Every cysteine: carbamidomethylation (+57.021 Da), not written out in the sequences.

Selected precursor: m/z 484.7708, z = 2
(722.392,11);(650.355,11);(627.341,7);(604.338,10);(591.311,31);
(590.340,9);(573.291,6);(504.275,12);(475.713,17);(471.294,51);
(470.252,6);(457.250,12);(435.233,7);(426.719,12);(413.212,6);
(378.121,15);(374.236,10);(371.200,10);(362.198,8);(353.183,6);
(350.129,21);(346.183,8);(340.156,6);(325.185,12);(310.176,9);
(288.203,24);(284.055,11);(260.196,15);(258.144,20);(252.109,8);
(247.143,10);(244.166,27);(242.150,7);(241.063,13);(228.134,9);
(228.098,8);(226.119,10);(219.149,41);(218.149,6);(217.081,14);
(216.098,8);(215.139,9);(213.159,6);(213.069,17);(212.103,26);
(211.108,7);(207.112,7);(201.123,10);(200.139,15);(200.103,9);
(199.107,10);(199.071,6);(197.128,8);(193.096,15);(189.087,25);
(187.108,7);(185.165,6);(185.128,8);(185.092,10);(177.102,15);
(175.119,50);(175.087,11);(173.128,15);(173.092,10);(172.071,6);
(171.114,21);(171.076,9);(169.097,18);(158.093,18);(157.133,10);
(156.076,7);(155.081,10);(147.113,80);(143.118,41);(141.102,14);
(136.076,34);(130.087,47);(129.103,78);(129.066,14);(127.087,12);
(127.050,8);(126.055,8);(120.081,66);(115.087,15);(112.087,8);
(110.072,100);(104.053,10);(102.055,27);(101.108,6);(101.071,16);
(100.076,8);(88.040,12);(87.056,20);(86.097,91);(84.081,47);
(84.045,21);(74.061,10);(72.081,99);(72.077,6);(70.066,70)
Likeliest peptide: VFNHPNIK, near certain
PTMs: none
Molecular formula: C45H69N13O11
Error: +3.2 ppm
Intensity explained: 46%
Bonds covered: 6 of 7
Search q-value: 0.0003
Annotation: 110.07 Imm-H, 72.08 Imm-V, 86.10 Imm-L/I, 147.11 y1, 129.10 y1-H2O, 70.07 Imm-P, 120.08 Imm-F, 471.29 y4, 130.09 y1-NH3, 84.08 Imm-K-NH3, 219.15 a2, 87.06 Imm-N, 260.20 y2, 426.72 y7-NH3++, 325.19 internal PNI, 722.39 y6, 247.14 b2, 374.24 y3, 435.23 y7++, 353.18 y6-NH3++, 101.11 Imm-K

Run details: The study's record names Caenorhabditis elegans and Homo sapiens. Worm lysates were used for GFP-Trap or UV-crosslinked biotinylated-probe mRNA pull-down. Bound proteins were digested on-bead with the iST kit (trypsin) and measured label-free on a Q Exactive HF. Digestion was done with trypsin. MS/MS on Q Exactive HF, fragmentation by HCD.